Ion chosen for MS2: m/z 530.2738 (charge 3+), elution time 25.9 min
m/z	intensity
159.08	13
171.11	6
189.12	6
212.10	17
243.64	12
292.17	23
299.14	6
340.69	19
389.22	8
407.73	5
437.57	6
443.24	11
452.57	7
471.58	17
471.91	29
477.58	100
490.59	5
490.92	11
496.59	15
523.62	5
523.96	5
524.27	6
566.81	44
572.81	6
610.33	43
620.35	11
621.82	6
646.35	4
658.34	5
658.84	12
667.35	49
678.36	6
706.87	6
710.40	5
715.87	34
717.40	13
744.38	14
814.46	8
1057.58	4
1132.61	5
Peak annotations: 189.12 is y2, 1132.61 is y11, 566.81 is y11^2, 610.33 is y12^2, 667.35 is y13^2, 715.87 is y14^2, 477.58 is y14^3, 744.38 is y15^2, 496.59 is y15^3, 159.08 is b2, 171.11 is y2-H2O, 658.34 is y13-H2O^2, 658.84 is y13-NH3^2, 706.87 is y14-H2O^2, 524.27 is p-H2O^3, 299.14 is PNS internal
Call: TGPNSPSARAGKEFLG (0.90)
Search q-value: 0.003; Protein: Uncharacterized protein (LOC112291085, A9RXR2); Protein positions: 201-216; Observed mass: 1587.800 Da; Stretches of unproven order: P6-F14, L15-G16

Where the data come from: The sample was taken from Physcomitrium patens. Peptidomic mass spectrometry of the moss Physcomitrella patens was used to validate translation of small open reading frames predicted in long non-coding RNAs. Conditions of this sample: material: gametophore; extract: endogenous peptides. The samples were not digested with a protease. Peptides were fragmented with HCD and the spectra were recorded on Q Exactive HF.